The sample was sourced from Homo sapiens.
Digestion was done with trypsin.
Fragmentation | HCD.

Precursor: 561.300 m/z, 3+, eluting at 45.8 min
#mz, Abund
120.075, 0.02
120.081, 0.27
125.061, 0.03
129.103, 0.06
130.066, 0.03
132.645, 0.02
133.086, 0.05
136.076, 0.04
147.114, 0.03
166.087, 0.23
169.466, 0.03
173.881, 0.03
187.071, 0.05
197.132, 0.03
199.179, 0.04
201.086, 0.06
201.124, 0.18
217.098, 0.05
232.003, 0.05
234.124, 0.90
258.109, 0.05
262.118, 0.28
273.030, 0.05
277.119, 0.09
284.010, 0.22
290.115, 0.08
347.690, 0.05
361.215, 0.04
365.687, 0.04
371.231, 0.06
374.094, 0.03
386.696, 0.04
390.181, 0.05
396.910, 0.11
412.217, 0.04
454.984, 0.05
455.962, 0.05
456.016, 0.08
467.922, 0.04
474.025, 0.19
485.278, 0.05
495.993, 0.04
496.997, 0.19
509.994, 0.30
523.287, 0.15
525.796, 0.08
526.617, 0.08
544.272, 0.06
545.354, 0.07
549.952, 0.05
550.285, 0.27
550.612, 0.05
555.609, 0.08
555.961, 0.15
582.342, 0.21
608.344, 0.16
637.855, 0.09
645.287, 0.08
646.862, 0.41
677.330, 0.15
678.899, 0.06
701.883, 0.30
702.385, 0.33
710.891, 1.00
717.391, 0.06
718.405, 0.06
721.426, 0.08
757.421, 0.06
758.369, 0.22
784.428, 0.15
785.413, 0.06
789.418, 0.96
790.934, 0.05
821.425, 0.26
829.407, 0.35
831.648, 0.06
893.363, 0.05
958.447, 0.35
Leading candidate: NFQELSLELSVM[Oxidation]KK
Confidence in the match: 99%
Not ruled out: none in contention
Mods: oxidation on M12; Molecular formula: C74H124N18O24S; Share of listed intensity explained: 42%; Neutral mass: 1680.878 Da
Identified fragments:
* 120.081 = immonium F
* 129.103 = y1-H2O
* 147.114 = y1
* 234.124 = a2
* 262.118 = b2
* 361.215 = y6 2+
* 390.181 = b3
* 523.287 = y13 3+
* 525.796 = y9 2+
* 582.342 = y10 2+
* 608.344 = y5
* 637.855 = y11-H2O 2+
* 646.862 = y11 2+
* 701.883 = y12-H2O 2+
* 702.385 = y12-NH3 2+
* 710.891 = y12 2+
* 721.426 = y6
* 784.428 = y13 2+